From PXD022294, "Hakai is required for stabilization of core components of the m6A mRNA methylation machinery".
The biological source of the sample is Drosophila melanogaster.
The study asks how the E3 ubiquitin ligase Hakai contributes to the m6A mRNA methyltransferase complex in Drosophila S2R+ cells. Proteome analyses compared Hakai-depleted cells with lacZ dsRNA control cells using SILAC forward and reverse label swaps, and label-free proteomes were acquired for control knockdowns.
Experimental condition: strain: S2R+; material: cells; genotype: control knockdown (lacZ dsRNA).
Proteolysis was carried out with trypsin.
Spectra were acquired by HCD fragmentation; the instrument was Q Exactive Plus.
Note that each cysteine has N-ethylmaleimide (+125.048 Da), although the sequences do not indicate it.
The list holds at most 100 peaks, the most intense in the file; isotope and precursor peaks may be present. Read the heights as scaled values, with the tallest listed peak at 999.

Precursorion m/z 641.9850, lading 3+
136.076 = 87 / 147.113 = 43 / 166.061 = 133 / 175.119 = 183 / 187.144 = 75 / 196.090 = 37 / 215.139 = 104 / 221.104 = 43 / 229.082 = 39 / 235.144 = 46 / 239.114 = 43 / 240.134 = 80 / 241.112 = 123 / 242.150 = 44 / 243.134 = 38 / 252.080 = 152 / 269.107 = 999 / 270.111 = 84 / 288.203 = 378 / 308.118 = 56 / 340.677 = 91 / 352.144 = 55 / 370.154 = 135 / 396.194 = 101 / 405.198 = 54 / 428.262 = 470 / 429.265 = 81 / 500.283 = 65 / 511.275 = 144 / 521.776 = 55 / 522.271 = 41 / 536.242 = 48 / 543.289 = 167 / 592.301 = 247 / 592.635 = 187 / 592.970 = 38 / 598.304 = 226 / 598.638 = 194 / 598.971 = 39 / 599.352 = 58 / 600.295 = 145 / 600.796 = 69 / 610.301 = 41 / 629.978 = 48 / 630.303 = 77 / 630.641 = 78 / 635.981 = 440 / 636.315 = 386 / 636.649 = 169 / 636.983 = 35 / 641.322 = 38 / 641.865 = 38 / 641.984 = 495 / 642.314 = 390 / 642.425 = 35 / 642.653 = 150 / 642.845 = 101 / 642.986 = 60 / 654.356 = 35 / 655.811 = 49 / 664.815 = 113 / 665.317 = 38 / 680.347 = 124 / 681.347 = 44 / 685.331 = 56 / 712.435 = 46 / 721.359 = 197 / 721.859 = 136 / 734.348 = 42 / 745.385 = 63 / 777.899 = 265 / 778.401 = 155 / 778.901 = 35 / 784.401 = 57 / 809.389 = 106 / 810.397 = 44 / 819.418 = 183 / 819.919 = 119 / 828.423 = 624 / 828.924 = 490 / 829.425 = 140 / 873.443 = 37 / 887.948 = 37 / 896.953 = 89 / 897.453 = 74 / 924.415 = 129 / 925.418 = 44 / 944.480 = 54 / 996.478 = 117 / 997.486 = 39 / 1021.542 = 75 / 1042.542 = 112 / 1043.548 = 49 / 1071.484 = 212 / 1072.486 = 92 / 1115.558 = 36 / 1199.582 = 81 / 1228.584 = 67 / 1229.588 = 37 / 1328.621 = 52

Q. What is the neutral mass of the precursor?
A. Mass (neutral) 1922.933 Da, computed as (m/z − 1.00728) × 3.

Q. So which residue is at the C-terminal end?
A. R, arginine.

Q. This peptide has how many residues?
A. Its length is 16 residues.

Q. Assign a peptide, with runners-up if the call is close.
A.
#1 MHTLLEKFDEHDGPVR (confidence 99%)

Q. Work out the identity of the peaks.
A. 269.107: b2, 828.423: y14++, 641.984: precursor+++, 828.924: y14++ isotope, 428.262: y4, 635.981: precursor-H2O+++, 642.314: precursor+++ isotope, 636.315: precursor-H2O+++ isotope, 777.899: y13++, 598.304: y15+++, 1071.484: y9, 721.359: y12++, 598.638: y15+++ isotope, 819.418: y14-H2O++, 175.119: y1, 636.649: precursor-H2O+++ 2nd isotope, 543.289: y5, 778.401: y13++ isotope, 642.653: precursor+++ 2nd isotope, 600.295: y10++, 829.425: y14++ 2nd isotope, 721.859: y12++ isotope, 370.154: b3, 924.415: y8, 680.347: y6, 241.112: a2, 819.919: y14-H2O++ isotope, 664.815: y11++, 809.389: y7, 215.139: internal-TL, 396.194: y7-H2O++, 1072.486: y9 isotope, 340.677: y6++, 896.953: y15++, 270.111: internal-DGP, 429.265: y4 isotope, 1199.582: y10, 187.144: internal-TL-CO, 897.453: y15++ isotope, 600.796: y10++ isotope, 642.986: precursor+++ 3rd isotope, 352.144: b3-H2O, 405.198: y7++, 1328.621: y11, 655.811: y11-H2O++, 536.242: y9++, 681.347: y6 isotope, 925.418: y8 isotope, 810.397: y7 isotope, 239.114: internal-HT, 221.104: internal-HT-H2O, 598.971: y15+++ 2nd isotope, 243.134: internal-LE, 665.317: y11++ isotope, 887.948: y15-H2O++, 1115.558: b9, 778.901: y13++ 2nd isotope, 636.983: precursor-H2O+++ 3rd isotope